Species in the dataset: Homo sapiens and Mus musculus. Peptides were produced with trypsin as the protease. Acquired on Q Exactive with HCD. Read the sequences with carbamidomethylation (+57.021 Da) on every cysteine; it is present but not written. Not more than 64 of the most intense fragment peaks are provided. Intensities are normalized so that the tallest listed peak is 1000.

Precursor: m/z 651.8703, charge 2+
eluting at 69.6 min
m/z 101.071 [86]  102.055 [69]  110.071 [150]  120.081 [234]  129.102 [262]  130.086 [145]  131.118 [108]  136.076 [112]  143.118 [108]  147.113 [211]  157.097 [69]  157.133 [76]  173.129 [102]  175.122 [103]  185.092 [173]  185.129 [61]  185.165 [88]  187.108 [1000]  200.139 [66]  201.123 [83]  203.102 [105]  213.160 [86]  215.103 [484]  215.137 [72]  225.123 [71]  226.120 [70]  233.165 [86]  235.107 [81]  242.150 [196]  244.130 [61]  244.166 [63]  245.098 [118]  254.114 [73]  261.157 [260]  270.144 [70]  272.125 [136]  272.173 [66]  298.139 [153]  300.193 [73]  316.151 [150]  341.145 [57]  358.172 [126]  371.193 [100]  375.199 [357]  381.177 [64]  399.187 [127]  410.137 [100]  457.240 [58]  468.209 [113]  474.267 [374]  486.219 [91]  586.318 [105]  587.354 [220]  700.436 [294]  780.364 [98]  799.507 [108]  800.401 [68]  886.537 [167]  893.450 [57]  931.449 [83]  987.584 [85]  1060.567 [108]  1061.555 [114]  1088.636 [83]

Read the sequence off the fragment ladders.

For precursor m/z 651.8703 and charge 2+: neutral mass 1301.726 Da.

y ladder (C-terminus first), start = water + proton (19.018):
y1 147.113: +128.095 = K
y2 261.157: +114.044 = N
y3 375.199: +114.042 = N
y4 474.267: +99.068 = V
y5 587.354: +113.087 = L/I
y6 700.436: +113.082 = L/I
y7 799.507: +99.071 = V
y8 886.537: +87.030 = S
y9 987.584: +101.047 = T
y10 1088.636: +101.052 = T
Subtract the last y ion from the whole peptide (MH+): 214.10 = a gap, perhaps D + V

From the N-terminus, the b series, with one proton (1.007) as its origin:
b2 215.103: +214.096 = a gap, perhaps D + V
b3 316.151: +101.048 = T

So far the sequence reads <gap 214.096>TTSVLLVNNK, with masses in place of the unread parts. Each L may be isoleucine.

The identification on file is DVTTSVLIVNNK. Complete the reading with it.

Gap 214.096 -> DV (214.095)
Total: 1301.719 Da calculated, 1301.726 Da from the precursor.

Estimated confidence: confident, 99%
Annotated peaks: 129.102 [y1-H2O]; 130.086 [y1-NH3]; 147.113 [y1]; 173.129 [int VT-CO]; 185.092 [int TT-H2O]; 185.165 [int VL-CO]; 187.108 [a2]; 201.123 [int VT]; 203.102 [int TT]; 213.160 [int VL]; 215.103 [b2]; 244.130 [y2-NH3]; 261.157 [y2]; 298.139 [b3-H2O]; 300.193 [int SVL]; 316.151 [b3]; 358.172 [y3-NH3]; 375.199 [y3]; 399.187 [b4-H2O]; 457.240 [y4-NH3]; 474.267 [y4]; 486.219 [b5-H2O]; 587.354 [y5]; 700.436 [y6]; 799.507 [y7]; 886.537 [y8]; 987.584 [y9]; 1088.636 [y10]